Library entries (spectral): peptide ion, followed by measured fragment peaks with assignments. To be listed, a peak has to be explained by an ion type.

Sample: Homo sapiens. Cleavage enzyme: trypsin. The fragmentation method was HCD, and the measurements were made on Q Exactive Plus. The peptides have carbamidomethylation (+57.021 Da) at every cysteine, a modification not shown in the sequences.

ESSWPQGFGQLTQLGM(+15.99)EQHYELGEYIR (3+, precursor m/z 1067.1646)
peak 101.071 / 7.4 = immonium Q
peak 159.092 / 100.0 = immonium W
peak 175.119 / 26.7 = y1
peak 186.088 / 8.3 = QG internal
peak 198.124 / 12.3 = PQ-28 internal
peak 199.071 / 10.8 = b2-18
peak 226.118 / 49.6 = PQ internal
peak 246.123 / 16.1 = SW-28 internal
peak 274.119 / 12.8 = SW internal
peak 283.140 / 24.3 = PQG internal
peak 286.103 / 49.4 = b3-18
peak 288.203 / 7.6 = y2
peak 304.113 / 23.4 = b3
peak 430.208 / 13.2 = PQGF internal
peak 451.266 / 20.6 = y3
peak 472.182 / 21.6 = b4-18
peak 590.294 / 7.2 = y9^2
peak 615.289 / 13.8 = PQGFGQ internal
peak 637.330 / 38.6 = y5
peak 750.416 / 28.0 = y6
peak 820.875 / 12.0 = y13^2
peak 877.418 / 12.2 = y14^2
peak 879.456 / 31.4 = y7
peak 959.965 / 8.2 = y16-64^2
peak 991.973 / 12.5 = y16^2
peak 1042.521 / 40.4 = y8
peak 1048.512 / 8.0 = y17^2
peak 1109.047 / 13.5 = y19-64^2
peak 1141.047 / 13.4 = y19^2
peak 1179.579 / 30.5 = y9
peak 1211.100 / 12.6 = y21-64^2
peak 1243.100 / 20.0 = y21^2
peak 1290.612 / 7.7 = y10-17
peak 1307.636 / 18.8 = y10
peak 1323.660 / 26.7 = y23-64^2
peak 1355.662 / 21.3 = y23^2
peak 1436.685 / 11.4 = y11
peak 1576.740 / 19.3 = y13-64
peak 1640.737 / 12.2 = y13
peak 1689.822 / 7.7 = y14-64
peak 1753.829 / 7.9 = y14
Chance of being right: 0.99

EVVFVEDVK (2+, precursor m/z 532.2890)
peak 102.055 / 8.1 = a1
peak 120.081 / 100.0 = immonium F
peak 129.102 / 46.6 = y1-18
peak 130.086 / 16.2 = y1-17
peak 147.113 / 31.5 = y1
peak 201.123 / 49.7 = a2
peak 211.107 / 6.0 = b2-18
peak 229.118 / 19.1 = b2
peak 246.181 / 20.6 = y2
peak 344.144 / 11.7 = VED internal
peak 361.207 / 7.9 = y3
peak 490.250 / 11.8 = y4
peak 491.214 / 6.8 = FVED internal
peak 589.319 / 22.9 = y5
peak 736.385 / 24.2 = y6
peak 835.461 / 12.0 = y7
Chance of being right: 0.99